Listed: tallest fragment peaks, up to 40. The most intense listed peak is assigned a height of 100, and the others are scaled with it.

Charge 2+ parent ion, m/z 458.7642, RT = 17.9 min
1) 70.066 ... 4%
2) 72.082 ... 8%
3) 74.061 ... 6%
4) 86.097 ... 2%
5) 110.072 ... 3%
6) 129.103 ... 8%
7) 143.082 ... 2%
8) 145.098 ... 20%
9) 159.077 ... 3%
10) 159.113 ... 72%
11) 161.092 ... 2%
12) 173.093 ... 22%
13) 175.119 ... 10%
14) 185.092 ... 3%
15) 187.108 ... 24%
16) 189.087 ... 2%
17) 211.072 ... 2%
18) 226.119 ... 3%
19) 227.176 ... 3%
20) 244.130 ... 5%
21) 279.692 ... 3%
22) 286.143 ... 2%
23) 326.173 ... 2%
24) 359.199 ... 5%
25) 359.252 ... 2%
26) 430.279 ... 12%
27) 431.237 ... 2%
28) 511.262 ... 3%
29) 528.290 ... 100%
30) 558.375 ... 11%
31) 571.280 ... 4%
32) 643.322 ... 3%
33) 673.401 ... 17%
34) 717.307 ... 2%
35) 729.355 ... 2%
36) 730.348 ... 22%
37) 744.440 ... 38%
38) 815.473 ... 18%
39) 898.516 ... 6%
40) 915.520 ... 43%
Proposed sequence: TAADKAAIR (99%)
PTMs: none
Formula: C38H69N13O13
Calculated monoisotopic mass: 915.5138 Da
Precursor error: +0.1 ppm
Share of listed intensity explained: 33%
Backbone bonds with an ion: 6 of 8
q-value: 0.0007
Measured neutral mass: 915.514 Da
Order not fixed by the main ion series: A6-I8
Annotation:
* 175.119 = y1
* 430.279 = y4
* 558.375 = y5
* 279.692 = y5^2+
* 673.401 = y6
* 744.440 = y7
* 815.473 = y8
* 173.093 = b2
* 244.130 = b3
* 226.119 = b3-H2O
* 74.061 = a1
* 145.098 = a2
* 86.097 = imm(L/I)

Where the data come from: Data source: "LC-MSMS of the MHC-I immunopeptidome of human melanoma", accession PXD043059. The sample was sourced from Homo sapiens. Experimental condition: extract: MHC class I immunoprecipitated peptides. The analysis was done without digesting the sample with a protease. Data acquired on orbitrap.